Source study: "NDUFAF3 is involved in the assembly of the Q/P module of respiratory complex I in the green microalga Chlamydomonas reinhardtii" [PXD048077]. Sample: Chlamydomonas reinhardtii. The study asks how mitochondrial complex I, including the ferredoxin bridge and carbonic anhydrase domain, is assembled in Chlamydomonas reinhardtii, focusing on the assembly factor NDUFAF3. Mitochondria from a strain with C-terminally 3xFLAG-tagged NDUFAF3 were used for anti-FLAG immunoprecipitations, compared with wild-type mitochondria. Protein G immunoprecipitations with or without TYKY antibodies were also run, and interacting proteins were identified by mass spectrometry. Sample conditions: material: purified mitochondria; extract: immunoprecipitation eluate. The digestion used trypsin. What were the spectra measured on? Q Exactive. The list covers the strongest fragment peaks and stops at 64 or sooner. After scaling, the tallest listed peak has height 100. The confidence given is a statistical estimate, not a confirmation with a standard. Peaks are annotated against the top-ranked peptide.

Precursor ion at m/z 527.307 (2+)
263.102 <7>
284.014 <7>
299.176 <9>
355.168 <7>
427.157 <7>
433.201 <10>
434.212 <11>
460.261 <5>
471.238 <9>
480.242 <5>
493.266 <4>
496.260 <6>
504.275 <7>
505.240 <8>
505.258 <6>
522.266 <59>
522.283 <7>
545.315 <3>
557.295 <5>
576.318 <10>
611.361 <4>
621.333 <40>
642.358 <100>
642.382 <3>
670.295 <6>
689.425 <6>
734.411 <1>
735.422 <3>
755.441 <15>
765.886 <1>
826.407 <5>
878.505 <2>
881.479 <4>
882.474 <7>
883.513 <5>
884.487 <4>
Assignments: 545.315 -> y4, 642.358 -> y5, 755.441 -> y6, 883.513 -> y7, 299.176 -> b3, 621.333 -> b6-NH3, 355.168 -> int PEQ
Plausible peptides:
#1 GLQLPEQLR | fairly high
Modifications: none
Formula: C46H80N14O14
Calculated mass: 1052.5978 Da
Matched intensity: 45%
Cleavages seen: 4 of 8
From protein: Cytoplasmic dynein 2 light intermediate chain 1 (D1BLIC, Q7XA07)
Protein positions: 165-173
Observed mass: 1052.599 Da
Order taken from the database: G1-L2, E6-R9